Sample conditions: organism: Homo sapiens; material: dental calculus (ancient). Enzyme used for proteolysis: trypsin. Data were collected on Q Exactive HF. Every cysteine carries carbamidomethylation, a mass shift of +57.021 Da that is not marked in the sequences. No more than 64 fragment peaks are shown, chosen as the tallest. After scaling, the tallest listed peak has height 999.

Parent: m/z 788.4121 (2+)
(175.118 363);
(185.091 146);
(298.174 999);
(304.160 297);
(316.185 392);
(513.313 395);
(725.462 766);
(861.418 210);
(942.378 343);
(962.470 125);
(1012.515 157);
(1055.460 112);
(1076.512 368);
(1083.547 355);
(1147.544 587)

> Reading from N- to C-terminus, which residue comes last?
Arginine, R.

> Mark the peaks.
175.118  y1 +R
513.313  y5
861.418  y8 +SNM[Oxidation]
962.470  y9 +T
1076.512  y10 +N
1147.544  y11 +A
316.185  b3 +TTI
1012.515  y10-CH4SO
1083.547  y11-CH4SO
185.091  b2-H2O
298.174  b3-H2O

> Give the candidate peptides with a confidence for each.
  TTIIANTSNM[Oxidation]PVAAR (99%)

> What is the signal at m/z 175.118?
m/z 175.118 is due to y1, that is, the last residue (R), charge 1+.

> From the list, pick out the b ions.
b3.

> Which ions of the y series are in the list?
y1, y5, y8, y9, y10 and y11.

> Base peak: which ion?
Peak m/z 298.174 -> b3-H2O: the first 3 residues (TTI), charge 1+ after loss of water.